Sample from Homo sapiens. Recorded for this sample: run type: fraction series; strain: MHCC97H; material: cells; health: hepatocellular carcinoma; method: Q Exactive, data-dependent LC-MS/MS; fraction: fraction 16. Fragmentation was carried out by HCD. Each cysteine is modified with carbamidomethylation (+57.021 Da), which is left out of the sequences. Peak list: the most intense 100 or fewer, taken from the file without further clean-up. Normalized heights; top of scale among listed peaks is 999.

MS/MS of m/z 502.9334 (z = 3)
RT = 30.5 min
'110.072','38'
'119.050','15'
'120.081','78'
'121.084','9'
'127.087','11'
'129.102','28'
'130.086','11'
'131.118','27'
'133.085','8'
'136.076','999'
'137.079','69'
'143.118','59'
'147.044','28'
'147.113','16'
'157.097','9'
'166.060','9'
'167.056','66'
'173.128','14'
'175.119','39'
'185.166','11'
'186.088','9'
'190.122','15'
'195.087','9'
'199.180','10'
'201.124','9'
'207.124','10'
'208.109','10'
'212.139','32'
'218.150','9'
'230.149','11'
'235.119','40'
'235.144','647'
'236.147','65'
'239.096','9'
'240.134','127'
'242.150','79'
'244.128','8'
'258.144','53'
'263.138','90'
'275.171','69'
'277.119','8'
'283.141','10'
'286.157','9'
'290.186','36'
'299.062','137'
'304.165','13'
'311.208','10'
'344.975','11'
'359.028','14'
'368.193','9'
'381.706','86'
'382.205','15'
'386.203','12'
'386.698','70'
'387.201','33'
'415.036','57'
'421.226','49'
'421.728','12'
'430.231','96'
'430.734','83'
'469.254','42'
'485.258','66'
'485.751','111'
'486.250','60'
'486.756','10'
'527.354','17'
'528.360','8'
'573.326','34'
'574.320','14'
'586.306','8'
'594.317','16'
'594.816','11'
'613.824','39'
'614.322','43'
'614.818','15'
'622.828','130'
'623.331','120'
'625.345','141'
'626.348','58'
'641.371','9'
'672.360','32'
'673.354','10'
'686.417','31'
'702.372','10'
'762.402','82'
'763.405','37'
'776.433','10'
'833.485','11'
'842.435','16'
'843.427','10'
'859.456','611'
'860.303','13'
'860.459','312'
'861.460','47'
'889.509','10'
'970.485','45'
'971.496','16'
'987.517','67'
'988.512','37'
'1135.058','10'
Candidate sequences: {"YVGSIQPHGVFFR": "high"}
Modified residues: none
Chemical formula: C72H103N19O17
Matched intensity: 80%
Source protein: Protein RRP5 homolog (PDCD11, Q14690)
Organism: Homo sapiens
Precursor neutral mass: 1505.778 Da
Ions assigned: imm. H = 110.072, imm. F = 120.081, imm. F isotope = 121.084, internal VG-CO = 129.102, imm. Y = 136.076, imm. Y isotope = 137.079, internal VG = 157.097, internal SI-CO = 173.128, y1 = 175.119, internal HG = 195.087, internal SI = 201.124, internal PH-CO = 207.124, internal PH = 235.119, a2 = 235.144, a2 isotope = 236.147, internal GSI-H2O = 240.134, internal IQ = 242.150, internal VGS = 244.128, internal GSI = 258.144, b2 = 263.138, internal GVF = 304.165, y6 2+ = 381.706, y6 2+ isotope = 382.205, internal GSIQ = 386.203, y7 2+ = 430.231, y7 2+ isotope = 430.734, y3 = 469.254, y8-NH3 2+ = 485.751, y8-NH3 2+ isotope = 486.250, y8-NH3 2+ 2nd isotope = 486.756, y10 2+ = 594.317, y10 2+ isotope = 594.816, y11-H2O 2+ = 613.824, y11-NH3 2+ = 614.322, y11-NH3 2+ isotope = 614.818, y11 2+ = 622.828, y11 2+ isotope = 623.331, y5 = 625.345, y5 isotope = 626.348, y12 2+ = 672.360, y6 = 762.402, y6 isotope = 763.405, y7-NH3 = 842.435, y7 = 859.456, y7 isotope = 860.459, y7 2nd isotope = 861.460, y8-NH3 = 970.485, y8-NH3 isotope = 971.496, y8 = 987.517, y8 isotope = 988.512